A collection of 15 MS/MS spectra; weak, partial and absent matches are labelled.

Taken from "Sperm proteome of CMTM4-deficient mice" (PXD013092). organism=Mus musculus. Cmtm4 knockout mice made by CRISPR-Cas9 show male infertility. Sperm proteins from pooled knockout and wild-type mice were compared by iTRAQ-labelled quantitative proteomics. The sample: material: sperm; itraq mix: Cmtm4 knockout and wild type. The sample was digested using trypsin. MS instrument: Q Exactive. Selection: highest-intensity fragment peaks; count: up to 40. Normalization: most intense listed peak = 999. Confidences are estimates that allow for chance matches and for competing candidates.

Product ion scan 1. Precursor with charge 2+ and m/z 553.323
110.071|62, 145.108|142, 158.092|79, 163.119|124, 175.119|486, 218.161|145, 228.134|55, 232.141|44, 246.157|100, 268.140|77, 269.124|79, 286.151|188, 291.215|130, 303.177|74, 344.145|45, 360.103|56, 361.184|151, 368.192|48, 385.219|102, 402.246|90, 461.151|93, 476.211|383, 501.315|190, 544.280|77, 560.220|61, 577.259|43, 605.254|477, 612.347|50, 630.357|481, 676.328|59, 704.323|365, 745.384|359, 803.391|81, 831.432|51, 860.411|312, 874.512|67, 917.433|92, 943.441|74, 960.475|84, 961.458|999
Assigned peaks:
291.215 → y1
874.512 → y7
232.141 → b1
544.280 → b4
145.108 → whole tag
Putative IDs: {"(itraq4)-SPSQTGLK(itraq4)": "leaning, 65%", "(itraq4)-SEVLGGQK(itraq4)": "doubtful, 5%"}

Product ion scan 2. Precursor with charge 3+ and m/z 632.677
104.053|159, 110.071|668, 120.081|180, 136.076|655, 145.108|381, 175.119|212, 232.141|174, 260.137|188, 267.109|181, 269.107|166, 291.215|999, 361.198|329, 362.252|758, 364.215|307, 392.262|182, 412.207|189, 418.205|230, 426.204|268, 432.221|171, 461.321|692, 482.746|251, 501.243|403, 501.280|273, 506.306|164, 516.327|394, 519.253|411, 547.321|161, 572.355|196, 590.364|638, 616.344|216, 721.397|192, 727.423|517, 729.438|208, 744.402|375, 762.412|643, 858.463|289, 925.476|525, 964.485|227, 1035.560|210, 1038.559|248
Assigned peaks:
291.215 → y1
362.252 → y2
461.321 → y3
590.364 → y4
727.423 → y5
364.215 → y5++
858.463 → y6
232.141 → b1
547.321 → b4
762.412 → b6
925.476 → b7
1038.559 → b8
572.355 → y4-H2O
616.344 → b5-H2O
744.402 → b6-H2O
267.109 → int. HE
269.107 → int. MH
104.053 → immonium M
110.071 → immonium H
136.076 → immonium Y
145.108 → whole tag
Putative IDs: {"(itraq4)-SLTTSQYLMHEVAK(itraq4)": "confident, 99%"}
Mods: an iTRAQ 4-plex tag on the N-terminus and an iTRAQ 4-plex tag on K14 | Elemental formula: C78[13C]6H138N20[15N]2O25S | Theoretical neutral mass: 1895.0066 Da | Explained intensity: 66% | Cleavages seen: 10 of 13 | Taxon: Mus musculus | Residues whose order the peaks leave open: L2-T4, S5-Q6

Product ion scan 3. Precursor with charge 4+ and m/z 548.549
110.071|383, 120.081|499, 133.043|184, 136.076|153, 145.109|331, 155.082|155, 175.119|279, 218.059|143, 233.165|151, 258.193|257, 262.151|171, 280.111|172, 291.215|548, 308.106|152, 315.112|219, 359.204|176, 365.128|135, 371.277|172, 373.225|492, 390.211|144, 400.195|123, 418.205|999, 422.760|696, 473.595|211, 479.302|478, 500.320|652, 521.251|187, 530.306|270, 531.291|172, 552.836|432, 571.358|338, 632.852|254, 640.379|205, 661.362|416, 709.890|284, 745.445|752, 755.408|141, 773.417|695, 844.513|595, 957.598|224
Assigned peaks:
175.119 → y1
262.151 → y2
359.204 → y3
745.445 → y6
373.225 → y6++
844.513 → y7
422.760 → y7++
957.598 → y8
479.302 → y8++
552.836 → y9++
632.852 → y10++
661.362 → y11++
709.890 → y12++
473.595 → y12+++
258.193 → b1
371.277 → b2
500.320 → b3
571.358 → b4
773.417 → b6
640.379 → b5-H2O
755.408 → b6-H2O
155.082 → int. PG
218.059 → int. GC(cam)
280.111 → int. C(cam)F-CO
308.106 → int. C(cam)F
315.112 → int. PGC(cam)
365.128 → int. GC(cam)F
120.081 → immonium F
133.043 → immonium C(cam)
145.109 → whole tag
Putative IDs: {"(itraq4)-ILEASDPGC(cam)FLVGGK(itraq4)PSR": "confident, 99%"}
Mods: an iTRAQ 4-plex tag on the N-terminus, carbamidomethylation on C9 and an iTRAQ 4-plex tag on K15 | Elemental formula: C91[13C]6H159N25[15N]2O28S | Theoretical neutral mass: 2190.1711 Da | Explained intensity: 76% | Cleavages seen: 14 of 17 | Residues whose order the peaks leave open: S5-D6, G13-K15

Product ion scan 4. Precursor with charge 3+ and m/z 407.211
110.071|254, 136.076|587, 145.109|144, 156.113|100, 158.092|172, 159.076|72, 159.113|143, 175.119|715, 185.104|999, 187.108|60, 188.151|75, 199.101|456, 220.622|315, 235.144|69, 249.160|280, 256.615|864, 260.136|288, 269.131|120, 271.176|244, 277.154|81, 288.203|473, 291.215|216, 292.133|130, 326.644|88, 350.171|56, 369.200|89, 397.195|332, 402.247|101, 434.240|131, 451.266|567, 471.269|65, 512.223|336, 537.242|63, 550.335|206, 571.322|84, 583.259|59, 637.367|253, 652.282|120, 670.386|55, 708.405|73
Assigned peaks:
175.119 → y1
288.203 → y2
451.266 → y3
550.335 → y4
637.367 → y5
708.405 → y6
260.136 → b1
397.195 → b2
199.101 → b2++
512.223 → b3
256.615 → b3++
583.259 → b4
292.133 → b4++
158.092 → y1-NH3
271.176 → y2-NH3
434.240 → y3-NH3
652.282 → b5-H2O
326.644 → b5-H2O++
369.200 → a2
159.076 → int. AS
159.113 → int. SV-CO
187.108 → int. SV
249.160 → int. YL-CO
277.154 → int. YL
350.171 → int. SVY
110.071 → immonium H
136.076 → immonium Y
145.109 → whole tag
Putative IDs: {"(itraq4)-DHDASVYLR": "confident, 99%"}
Mods: an iTRAQ 4-plex tag on the N-terminus | Elemental formula: C50[13C]3H82N15[15N]O17 | Theoretical neutral mass: 1218.6115 Da | Explained intensity: 76% | Cleavages seen: 8 of 8 | Taxon: Mus musculus | Residues whose order the peaks leave open: none

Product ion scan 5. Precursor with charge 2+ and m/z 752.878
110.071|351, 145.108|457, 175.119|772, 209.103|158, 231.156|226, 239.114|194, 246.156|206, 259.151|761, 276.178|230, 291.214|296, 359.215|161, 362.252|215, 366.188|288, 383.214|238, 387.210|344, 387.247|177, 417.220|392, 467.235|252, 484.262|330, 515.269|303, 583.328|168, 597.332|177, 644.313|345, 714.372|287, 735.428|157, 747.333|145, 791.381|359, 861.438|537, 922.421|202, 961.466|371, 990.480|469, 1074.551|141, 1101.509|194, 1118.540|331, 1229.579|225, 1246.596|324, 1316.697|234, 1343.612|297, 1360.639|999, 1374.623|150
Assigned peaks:
175.119 → y1
246.156 → y2
383.214 → y3
484.262 → y4
583.328 → y5
714.372 → y6
861.438 → y7
990.480 → y8
1118.540 → y9
1246.596 → y10
259.151 → b1
387.210 → b2
515.269 → b3
644.313 → b4
791.381 → b5
922.421 → b6
366.188 → y3-NH3
467.235 → y4-NH3
1101.509 → y9-NH3
1229.579 → y10-NH3
231.156 → a1
359.215 → a2
209.103 → int. HA
239.114 → int. TH
110.071 → immonium H
145.108 → whole tag
Putative IDs: {"(itraq4)-NQQEFMVTHAR": "confident, 99%"}
Mods: an iTRAQ 4-plex tag on the N-terminus | Elemental formula: C61[13C]3H101N20[15N]O19S | Theoretical neutral mass: 1503.7374 Da | Explained intensity: 68% | Cleavages seen: 10 of 10 | Taxon: Mus musculus | Residues whose order the peaks leave open: none

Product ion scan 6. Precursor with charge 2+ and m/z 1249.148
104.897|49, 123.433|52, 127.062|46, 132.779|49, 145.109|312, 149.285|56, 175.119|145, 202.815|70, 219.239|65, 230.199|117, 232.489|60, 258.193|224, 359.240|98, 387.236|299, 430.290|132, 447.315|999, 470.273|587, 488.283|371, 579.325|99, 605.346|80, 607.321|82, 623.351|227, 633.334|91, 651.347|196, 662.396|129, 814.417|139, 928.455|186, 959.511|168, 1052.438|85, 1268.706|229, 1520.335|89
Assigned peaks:
175.119 → y1
447.315 → y2
959.511 → y6
1268.706 → y9
258.193 → b1
387.236 → b2
488.283 → b3
651.347 → b4
814.417 → b5
928.455 → b6
430.290 → y2-NH3
470.273 → b3-H2O
633.334 → b4-H2O
230.199 → a1
359.240 → a2
623.351 → a4
145.109 → whole tag
Putative IDs: {"(itraq4)-LETYYNATEPVISFYDK(itraq4)R": "confident, 99%"}
Mods: an iTRAQ 4-plex tag on the N-terminus and an iTRAQ 4-plex tag on K17 | Elemental formula: C110[13C]6H173N25[15N]2O34 | Theoretical neutral mass: 2496.2780 Da | Explained intensity: 82% | Cleavages seen: 10 of 17 | Taxon: Mus musculus | Residues whose order the peaks leave open: A7-E9, P10-I12, S13-D16

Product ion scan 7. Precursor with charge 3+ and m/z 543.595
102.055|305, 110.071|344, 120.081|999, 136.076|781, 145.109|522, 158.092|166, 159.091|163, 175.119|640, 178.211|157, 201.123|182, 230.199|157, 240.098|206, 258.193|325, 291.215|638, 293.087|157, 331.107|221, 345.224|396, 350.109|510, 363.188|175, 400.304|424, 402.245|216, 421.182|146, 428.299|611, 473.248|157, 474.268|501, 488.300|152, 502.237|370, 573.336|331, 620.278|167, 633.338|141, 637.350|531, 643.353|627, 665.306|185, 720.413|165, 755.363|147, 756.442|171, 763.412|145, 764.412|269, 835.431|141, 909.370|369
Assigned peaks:
175.119 → y1
345.224 → y3
474.268 → y4
573.336 → y5
835.431 → y7
502.237 → b4
665.306 → b5
909.370 → b7
158.092 → y1-NH3
102.055 → immonium E
120.081 → immonium F
136.076 → immonium Y
145.109 → whole tag
Putative IDs: {"(itraq4)-DQGGYEDFVEGLR": "confident, 99%"}
Mods: an iTRAQ 4-plex tag on the N-terminus | Elemental formula: C68[13C]3H105N18[15N]O25 | Theoretical neutral mass: 1627.7600 Da | Explained intensity: 44% | Cleavages seen: 8 of 12 | Taxon: Mus musculus | Residues whose order the peaks leave open: D1-G4, G11-L12

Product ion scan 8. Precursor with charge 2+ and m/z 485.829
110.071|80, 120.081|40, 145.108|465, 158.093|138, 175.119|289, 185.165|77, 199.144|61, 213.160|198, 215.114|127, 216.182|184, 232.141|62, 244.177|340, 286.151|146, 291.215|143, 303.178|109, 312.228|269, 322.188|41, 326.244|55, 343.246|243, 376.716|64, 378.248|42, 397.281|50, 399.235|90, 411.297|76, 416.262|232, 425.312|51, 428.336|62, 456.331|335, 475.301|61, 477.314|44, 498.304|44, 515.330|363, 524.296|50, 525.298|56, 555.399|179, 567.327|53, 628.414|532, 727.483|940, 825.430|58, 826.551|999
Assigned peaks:
175.119 → y1
232.141 → y2
303.178 → y3
416.262 → y4
515.330 → y5
628.414 → y6
727.483 → y7
244.177 → b1
343.246 → b2
456.331 → b3
555.399 → b4
158.093 → y1-NH3
215.114 → y2-NH3
286.151 → y3-NH3
399.235 → y4-NH3
498.304 → y5-NH3
216.182 → a1
428.336 → a3
477.314 → prec-NH3++
185.165 → int. VL-CO
213.160 → int. VL
312.228 → int. VLV
326.244 → int. LVL
397.281 → int. LVLA
425.312 → int. VLVL
145.108 → whole tag
Putative IDs: {"(itraq4)-VVLVLAGR": "confident, 99%"}
Mods: an iTRAQ 4-plex tag on the N-terminus | Elemental formula: C42[13C]3H83N12[15N]O10 | Theoretical neutral mass: 969.6457 Da | Explained intensity: 75% | Cleavages seen: 7 of 7 | Taxon: Mus musculus | Residues whose order the peaks leave open: none

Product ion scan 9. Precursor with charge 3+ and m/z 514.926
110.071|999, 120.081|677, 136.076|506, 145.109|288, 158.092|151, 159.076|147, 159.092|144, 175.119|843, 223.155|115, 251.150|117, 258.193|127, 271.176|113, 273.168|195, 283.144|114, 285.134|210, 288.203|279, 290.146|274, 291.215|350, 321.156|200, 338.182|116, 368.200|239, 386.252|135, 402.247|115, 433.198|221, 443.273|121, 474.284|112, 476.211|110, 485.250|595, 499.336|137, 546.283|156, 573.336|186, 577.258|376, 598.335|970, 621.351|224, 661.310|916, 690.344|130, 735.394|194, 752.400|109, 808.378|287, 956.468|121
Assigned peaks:
175.119 → y1
338.182 → y2
485.250 → y3
598.335 → y4
735.394 → y5
368.200 → y5++
273.168 → b1
433.198 → b2
546.283 → b3
661.310 → b4
808.378 → b5
158.092 → y1-NH3
321.156 → y2-NH3
223.155 → int. HL-CO
251.150 → int. HL
285.134 → int. FH
110.071 → immonium H
120.081 → immonium F
136.076 → immonium Y
145.109 → whole tag
Putative IDs: {"(itraq4)-QC(cam)LDFHLFYR": "confident, 99%"}
Mods: an iTRAQ 4-plex tag on the N-terminus and carbamidomethylation on C2 | Elemental formula: C69[13C]3H103N18[15N]O17S | Theoretical neutral mass: 1541.7571 Da | Explained intensity: 70% | Cleavages seen: 9 of 9 | Taxon: Mus musculus | Residues whose order the peaks leave open: none

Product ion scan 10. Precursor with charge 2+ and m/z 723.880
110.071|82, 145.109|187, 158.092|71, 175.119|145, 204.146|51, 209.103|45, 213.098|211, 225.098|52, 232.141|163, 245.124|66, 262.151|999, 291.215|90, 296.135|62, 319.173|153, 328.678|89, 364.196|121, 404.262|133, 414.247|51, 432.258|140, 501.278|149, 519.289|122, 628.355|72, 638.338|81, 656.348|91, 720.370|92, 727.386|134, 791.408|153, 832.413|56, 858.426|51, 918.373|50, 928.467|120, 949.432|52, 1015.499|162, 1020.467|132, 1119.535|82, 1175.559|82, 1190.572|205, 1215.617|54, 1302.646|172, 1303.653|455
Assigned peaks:
175.119 → y1
262.151 → y2
720.370 → y6
791.408 → y7
928.467 → y8
1015.499 → y9
1215.617 → y11
232.141 → b1
319.173 → b2
432.258 → b3
519.289 → b4
656.348 → b5
727.386 → b6
364.196 → b6++
858.426 → b7
158.092 → y1-NH3
245.124 → y2-NH3
414.247 → b3-H2O
501.278 → b4-H2O
638.338 → b5-H2O
204.146 → a1
404.262 → a3
628.355 → a5
209.103 → int. HA
225.098 → int. SH
296.135 → int. SHA
110.071 → immonium H
145.109 → whole tag
Putative IDs: {"(itraq4)-SSLSHAMVIDSR": "confident, 99%"}
Mods: an iTRAQ 4-plex tag on the N-terminus | Elemental formula: C57[13C]3H103N18[15N]O20S | Theoretical neutral mass: 1445.7418 Da | Explained intensity: 69% | Cleavages seen: 9 of 11 | Taxon: Mus musculus | Residues whose order the peaks leave open: V8-D10

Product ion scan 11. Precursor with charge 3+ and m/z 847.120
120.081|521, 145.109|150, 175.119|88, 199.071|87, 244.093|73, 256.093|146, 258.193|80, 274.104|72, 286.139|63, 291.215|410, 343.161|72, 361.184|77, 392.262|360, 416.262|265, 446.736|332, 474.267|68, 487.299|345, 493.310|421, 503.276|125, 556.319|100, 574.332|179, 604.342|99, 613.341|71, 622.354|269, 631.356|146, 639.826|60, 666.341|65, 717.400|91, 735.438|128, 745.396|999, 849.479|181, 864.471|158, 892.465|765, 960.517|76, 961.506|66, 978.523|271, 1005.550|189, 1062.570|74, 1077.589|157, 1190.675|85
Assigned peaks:
291.215 → y1
392.262 → y2
493.310 → y3
622.354 → y4
735.438 → y5
849.479 → y6
978.523 → y7
1077.589 → y8
1190.675 → y9
258.193 → b1
416.262 → b3
487.299 → b4
574.332 → b5
631.356 → b6
745.396 → b7
892.465 → b8
1005.550 → b9
1062.570 → b10
604.342 → y4-H2O
960.517 → y7-H2O
556.319 → b5-H2O
613.341 → b6-H2O
717.400 → a7
864.471 → a8
244.093 → int. EN
256.093 → int. GDT-H2O
274.104 → int. GDT
286.139 → int. LGD
343.161 → int. VEN
120.081 → immonium F
145.109 → whole tag
Putative IDs: {"(itraq4)-LSAASGNFLGDTALVENLETTK(itraq4)": "confident, 99%"}
Mods: an iTRAQ 4-plex tag on the N-terminus and an iTRAQ 4-plex tag on K22 | Elemental formula: C105[13C]6H183N27[15N]2O38 | Theoretical neutral mass: 2538.3421 Da | Explained intensity: 88% | Cleavages seen: 18 of 21 | Taxon: Mus musculus | Residues whose order the peaks leave open: S2-A3, D11-A13

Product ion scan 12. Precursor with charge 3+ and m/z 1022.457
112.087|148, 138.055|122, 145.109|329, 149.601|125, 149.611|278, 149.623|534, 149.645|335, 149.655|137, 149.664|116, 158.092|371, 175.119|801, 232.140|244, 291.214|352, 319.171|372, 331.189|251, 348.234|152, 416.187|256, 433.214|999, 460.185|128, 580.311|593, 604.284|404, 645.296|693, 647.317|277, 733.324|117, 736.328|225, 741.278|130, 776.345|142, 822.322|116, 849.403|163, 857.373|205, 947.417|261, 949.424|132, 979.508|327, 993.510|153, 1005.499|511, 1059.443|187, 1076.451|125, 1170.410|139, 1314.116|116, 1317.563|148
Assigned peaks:
175.119 → y1
232.140 → y2
319.171 → y3
433.214 → y4
647.317 → y6
776.345 → y7
947.417 → y9
1076.451 → y10
645.296 → y12++
331.189 → b1
604.284 → b4
733.324 → b5
158.092 → y1-NH3
416.187 → y4-NH3
1059.443 → y10-NH3
112.087 → immonium R-NH3
145.109 → whole tag
Putative IDs: {"(itraq4)-WASDEQARDEVTEDGREGNEVDNSGR": "fairly confident, 90%"}
Mods: an iTRAQ 4-plex tag on the N-terminus | Elemental formula: C119[13C]3H189N40[15N]O52 | Theoretical neutral mass: 3064.3476 Da | Explained intensity: 53% | Cleavages seen: 12 of 25 | Taxon: Mus musculus | Residues whose order the peaks leave open: A2-D4, Q6-D14, G15-R16, G18-N19, V21-D22

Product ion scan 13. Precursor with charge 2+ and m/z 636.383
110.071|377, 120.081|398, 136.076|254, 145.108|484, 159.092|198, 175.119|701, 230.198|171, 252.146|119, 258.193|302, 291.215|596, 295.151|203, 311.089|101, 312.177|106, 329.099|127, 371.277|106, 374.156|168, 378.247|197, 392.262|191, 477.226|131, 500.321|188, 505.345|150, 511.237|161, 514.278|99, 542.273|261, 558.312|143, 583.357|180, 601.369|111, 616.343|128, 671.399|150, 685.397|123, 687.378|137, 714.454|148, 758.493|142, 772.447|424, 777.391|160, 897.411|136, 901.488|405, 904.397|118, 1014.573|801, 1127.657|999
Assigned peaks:
175.119 → y1
312.177 → y2
558.312 → y4
671.399 → y5
772.447 → y6
901.488 → y7
1014.573 → y8
258.193 → b1
371.277 → b2
500.321 → b3
601.369 → b4
714.454 → b5
295.151 → y2-NH3
583.357 → b4-H2O
230.198 → a1
110.071 → immonium H
120.081 → immonium F
145.108 → whole tag
Putative IDs: {"(itraq4)-LLETLFVHR": "confident, 99%"}
Mods: an iTRAQ 4-plex tag on the N-terminus | Elemental formula: C57[13C]3H98N15[15N]O14 | Theoretical neutral mass: 1270.7519 Da | Explained intensity: 53% | Cleavages seen: 7 of 8 | Taxon: Mus musculus | Residues whose order the peaks leave open: F6-V7

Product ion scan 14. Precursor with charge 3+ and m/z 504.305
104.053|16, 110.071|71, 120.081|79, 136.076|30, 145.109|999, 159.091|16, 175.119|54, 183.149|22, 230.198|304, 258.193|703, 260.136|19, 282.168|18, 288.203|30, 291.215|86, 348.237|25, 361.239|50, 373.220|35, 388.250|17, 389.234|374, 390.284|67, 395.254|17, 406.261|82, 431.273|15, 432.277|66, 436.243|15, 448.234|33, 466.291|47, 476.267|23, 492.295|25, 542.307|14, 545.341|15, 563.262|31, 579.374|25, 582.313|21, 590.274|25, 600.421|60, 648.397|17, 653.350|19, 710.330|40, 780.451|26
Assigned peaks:
291.215 → y1
390.284 → y2
600.421 → y4
282.168 → b1
395.254 → b2
466.291 → b3
579.374 → b4
780.451 → b6
648.397 → b5-H2O
104.053 → immonium M
110.071 → immonium H
145.109 → whole tag
Putative IDs: {"(itraq4)-HLAISNMPLVK(itraq4)": "fairly confident, 90%"}
Mods: an iTRAQ 4-plex tag on the N-terminus and an iTRAQ 4-plex tag on K11 | Elemental formula: C63[13C]6H119N17[15N]2O16S | Theoretical neutral mass: 1509.8945 Da | Explained intensity: 40% | Cleavages seen: 8 of 10 | Residues whose order the peaks leave open: S5-N6, P8-L9

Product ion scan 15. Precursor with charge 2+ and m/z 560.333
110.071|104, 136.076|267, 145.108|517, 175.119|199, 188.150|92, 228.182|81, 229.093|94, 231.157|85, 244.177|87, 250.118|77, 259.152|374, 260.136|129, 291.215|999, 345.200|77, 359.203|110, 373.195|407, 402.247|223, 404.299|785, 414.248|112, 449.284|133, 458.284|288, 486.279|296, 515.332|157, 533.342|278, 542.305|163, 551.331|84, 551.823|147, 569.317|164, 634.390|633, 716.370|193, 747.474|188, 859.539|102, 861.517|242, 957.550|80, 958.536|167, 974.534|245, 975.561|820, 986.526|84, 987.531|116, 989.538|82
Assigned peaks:
291.215 → y1
404.299 → y2
533.342 → y3
634.390 → y4
747.474 → y5
861.517 → y6
259.152 → b1
373.195 → b2
486.279 → b3
716.370 → b5
515.332 → y3-H2O
569.317 → b4-H2O
231.157 → a1
345.200 → a2
458.284 → a3
551.331 → prec-H2O++
551.823 → prec-NH3++
145.108 → whole tag
Putative IDs: {"(itraq4)-NNLTELK(itraq4)": "confident, 99%"}
Mods: an iTRAQ 4-plex tag on the N-terminus and an iTRAQ 4-plex tag on K7 | Elemental formula: C43[13C]6H86N12[15N]2O15 | Theoretical neutral mass: 1118.6539 Da | Explained intensity: 62% | Cleavages seen: 6 of 6 | Taxon: Mus musculus | Residues whose order the peaks leave open: none